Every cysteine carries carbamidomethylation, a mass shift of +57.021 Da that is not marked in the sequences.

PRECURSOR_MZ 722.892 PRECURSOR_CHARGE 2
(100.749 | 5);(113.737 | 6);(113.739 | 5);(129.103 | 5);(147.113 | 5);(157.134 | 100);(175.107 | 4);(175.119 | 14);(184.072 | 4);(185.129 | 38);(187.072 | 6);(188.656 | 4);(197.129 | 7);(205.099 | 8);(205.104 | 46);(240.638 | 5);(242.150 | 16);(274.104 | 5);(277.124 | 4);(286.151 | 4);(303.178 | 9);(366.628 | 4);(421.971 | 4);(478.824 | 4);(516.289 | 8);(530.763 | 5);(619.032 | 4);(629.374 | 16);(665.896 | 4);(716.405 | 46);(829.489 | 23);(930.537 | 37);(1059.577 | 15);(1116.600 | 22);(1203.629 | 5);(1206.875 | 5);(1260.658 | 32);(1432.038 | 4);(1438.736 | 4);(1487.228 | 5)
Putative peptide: AIGSGETLSLNVQR
Confidence: very strong, 99%
Modifications: none; Molecular formula: C60H105N19O22; Calculated mass: 1443.7682 Da; Bond coverage: 11 of 13; Neutral mass: 1443.769 Da; Residues the ladder does not order: A1-I2, N11-V12
Assignments: [(157.134, "a2"), (175.119, "y1"), (185.129, "b2"), (187.072, "GE internal"), (242.150, "b3"), (274.104, "SGE internal"), (286.151, "y2-NH3"), (303.178, "y2"), (516.289, "y4"), (629.374, "y5"), (716.405, "y6"), (829.489, "y7"), (930.537, "y8"), (1059.577, "y9"), (1116.600, "y10"), (1203.629, "y11"), (1260.658, "y12")]

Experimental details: The digestion used trypsin. Measured on Q Exactive.